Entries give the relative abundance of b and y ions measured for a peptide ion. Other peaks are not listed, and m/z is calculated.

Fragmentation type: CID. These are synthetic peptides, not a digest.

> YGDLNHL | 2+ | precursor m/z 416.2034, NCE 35
132.1019	2	y1
221.0921	45	b2
269.1608	8	y2
306.1610	1	y5^2
334.6718	2	y6^2
336.1190	42	b3
350.6561	16	b6^2
383.2037	37	y3
449.2031	5	b4
496.2878	35	y4
563.2460	2	b5
611.3148	100	y5
668.3362	91	y6
700.3049	8	b6

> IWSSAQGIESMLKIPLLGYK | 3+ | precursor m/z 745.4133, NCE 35
300.1707	8	b2
387.2027	1	b3
631.8807	2	y11^2
690.4185	2	y6
696.4020	3	y12^2
781.4548	6	y14^2
845.4840	9	y15^2
881.0026	5	y16^2
924.5186	10	y17^2
968.0346	100	y18^2
1044.6815	4	y9
1061.0742	6	y19^2

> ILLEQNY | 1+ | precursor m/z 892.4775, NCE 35
296.1241	5	y2
340.2595	5	b3
424.1827	31	y3
469.3021	15	b4
553.2253	21	y4
597.3607	66	b5
666.3093	71	y5
711.4036	100	b6
779.3934	6	y6

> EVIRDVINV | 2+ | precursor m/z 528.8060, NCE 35
229.1183	12	b2
232.1292	47	y2
342.2024	2	b3
345.2133	20	y3
356.7030	3	b6^2
358.2085	1	y6^2
413.2451	5	b7^2
414.7505	7	y7^2
470.2665	100	b8^2
498.3035	6	b4
559.3086	2	y5
712.3988	20	b6
715.4097	5	y6
825.4828	70	b7
828.4938	9	y7
927.5622	2	y8
939.5258	7	b8

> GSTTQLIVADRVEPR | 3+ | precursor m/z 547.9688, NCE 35
272.1717	22	y2
386.2090	11	y6^2
421.7276	44	y7^2
471.2618	67	y8^2
500.2827	89	y4
527.8038	44	y9^2
584.3458	56	y10^2
648.3751	100	y11^2
698.8990	100	y12^2
701.3828	11	b7
749.4229	89	y13^2

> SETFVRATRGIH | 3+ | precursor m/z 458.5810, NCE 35
156.0768	2	y1
217.0819	7	b2
405.7383	1	y7^2
446.7298	14	b8^2
528.8067	15	y9^2
579.3306	100	y10^2
609.8331	7	b11^2
643.8518	6	y11^2

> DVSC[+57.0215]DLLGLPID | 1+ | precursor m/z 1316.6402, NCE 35
627.3712	2	y6
803.3604	6	b7
860.3818	8	b8
973.4659	100	b9
1070.5187	2	b10
1102.5449	2	y10
1183.6028	9	b11